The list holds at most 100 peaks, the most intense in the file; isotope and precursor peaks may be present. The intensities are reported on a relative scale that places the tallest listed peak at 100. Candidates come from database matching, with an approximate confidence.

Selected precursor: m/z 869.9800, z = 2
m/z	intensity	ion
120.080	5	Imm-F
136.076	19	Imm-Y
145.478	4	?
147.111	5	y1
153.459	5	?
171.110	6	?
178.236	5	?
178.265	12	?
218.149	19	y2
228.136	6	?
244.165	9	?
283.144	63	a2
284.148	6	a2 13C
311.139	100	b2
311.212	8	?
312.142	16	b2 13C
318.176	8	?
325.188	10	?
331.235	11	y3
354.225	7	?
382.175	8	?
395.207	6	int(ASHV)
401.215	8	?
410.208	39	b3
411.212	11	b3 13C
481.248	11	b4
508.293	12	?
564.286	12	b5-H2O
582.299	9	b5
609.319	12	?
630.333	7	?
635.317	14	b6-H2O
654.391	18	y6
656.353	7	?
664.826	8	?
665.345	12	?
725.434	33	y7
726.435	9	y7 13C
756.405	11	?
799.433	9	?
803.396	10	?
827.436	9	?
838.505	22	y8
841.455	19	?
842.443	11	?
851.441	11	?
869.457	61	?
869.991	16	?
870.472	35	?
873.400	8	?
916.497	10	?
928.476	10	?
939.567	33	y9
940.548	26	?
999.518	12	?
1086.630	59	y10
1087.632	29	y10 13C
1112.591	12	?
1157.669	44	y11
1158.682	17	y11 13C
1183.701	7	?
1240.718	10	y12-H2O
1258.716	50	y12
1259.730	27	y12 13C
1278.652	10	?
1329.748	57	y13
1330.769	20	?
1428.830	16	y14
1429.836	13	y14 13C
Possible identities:
  YFVATAFTLASHVIAK (confidence 99%)
Modifications: none
Elemental formula: C84H127N19O21
Theoretical neutral mass: 1737.9454 Da
Precursor error: +0.0 ppm
Neutral mass: 1737.945 Da
Order not fixed by the main ion series: Y1-F2, S11-V13

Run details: Conditions of this sample: organism: Saccharomyces cerevisiae. Cleaved with trypsin. The experiment used HCD for fragmentation.